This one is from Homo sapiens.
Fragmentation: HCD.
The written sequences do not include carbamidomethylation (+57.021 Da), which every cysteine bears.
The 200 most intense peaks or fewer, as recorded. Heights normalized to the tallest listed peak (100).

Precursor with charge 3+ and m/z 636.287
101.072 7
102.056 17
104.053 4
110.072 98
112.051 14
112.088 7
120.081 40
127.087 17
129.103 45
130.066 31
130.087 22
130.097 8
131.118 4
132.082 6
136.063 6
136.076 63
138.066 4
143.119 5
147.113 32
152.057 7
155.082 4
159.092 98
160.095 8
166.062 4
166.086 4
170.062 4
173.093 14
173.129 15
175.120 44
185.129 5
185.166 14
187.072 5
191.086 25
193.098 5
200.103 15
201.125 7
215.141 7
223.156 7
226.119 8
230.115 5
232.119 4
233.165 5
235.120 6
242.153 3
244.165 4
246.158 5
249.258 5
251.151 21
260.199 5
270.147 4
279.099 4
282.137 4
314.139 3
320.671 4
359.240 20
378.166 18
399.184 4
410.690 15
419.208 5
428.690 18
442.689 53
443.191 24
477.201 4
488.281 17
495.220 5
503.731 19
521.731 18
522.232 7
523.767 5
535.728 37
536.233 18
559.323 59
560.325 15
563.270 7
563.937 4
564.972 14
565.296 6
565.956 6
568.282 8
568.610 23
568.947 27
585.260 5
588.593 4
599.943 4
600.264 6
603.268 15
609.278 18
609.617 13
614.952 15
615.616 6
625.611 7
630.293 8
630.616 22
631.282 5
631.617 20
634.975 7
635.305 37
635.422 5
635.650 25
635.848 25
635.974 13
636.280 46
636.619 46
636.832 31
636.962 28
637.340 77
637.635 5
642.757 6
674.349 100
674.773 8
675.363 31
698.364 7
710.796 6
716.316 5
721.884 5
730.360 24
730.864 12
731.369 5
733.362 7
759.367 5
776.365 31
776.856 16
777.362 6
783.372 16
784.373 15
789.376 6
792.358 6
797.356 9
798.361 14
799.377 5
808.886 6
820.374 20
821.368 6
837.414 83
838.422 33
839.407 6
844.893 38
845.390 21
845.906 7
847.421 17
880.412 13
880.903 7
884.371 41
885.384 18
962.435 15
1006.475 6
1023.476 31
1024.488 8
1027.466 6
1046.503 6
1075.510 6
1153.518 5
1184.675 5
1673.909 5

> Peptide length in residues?
15 residues long.

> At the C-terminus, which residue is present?
Arginine (R)

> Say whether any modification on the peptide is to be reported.
Yes. Mods: oxidation on M1.

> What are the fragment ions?
175.120 y1 +R
246.158 y2 +A
359.240 y3 +I
488.281 y4 +E
559.323 y5 +A
674.349 y6 +D
837.414 y7 +Y
419.208 y7^2+
776.365 y12^2+
844.893 y13^2+ +H
880.412 y14^2+ +A
314.139 b5^2+
378.166 b6^2+ +Q
884.371 b7 +E
442.689 b7^2+
535.728 b8^2+ +W
674.773 b10^2+ +YD
820.374 y7-NH3
410.690 y7-NH3^2+
1006.475 y8-NH3
503.731 y8-NH3^2+
155.082 b2-CH4SO
495.220 b4-NH3
563.270 b5-CH4SO
191.086 a2
614.952 p-CH4SO^3+
630.293 p-H2O^3+
630.616 p-NH3^3+
185.129 int. IA
187.072 int. DA
279.099 int. YD
101.072 imm(Q)
102.056 imm(E)
104.053 imm(M)
110.072 imm(H)
112.088 imm(R-NH3)
136.076 imm(Y)
159.092 imm(W)
160.095 imm(W) M+1
443.191 b7^2+ M+1
536.233 b8^2+ M+1
560.325 y5 M+1
838.422 y7 M+1
845.390 y13^2+ M+1

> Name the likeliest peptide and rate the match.
M(+15.99)AHRDQEWYDAEIAR
Confidence: 0.99

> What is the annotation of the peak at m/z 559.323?
The peak at m/z 559.323 is the ion y5, which here means the last 5 residues (AEIAR), charge 1+.

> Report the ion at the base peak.
m/z 674.349 is identified as y6, representing the last 6 residues (DAEIAR), charge 1+.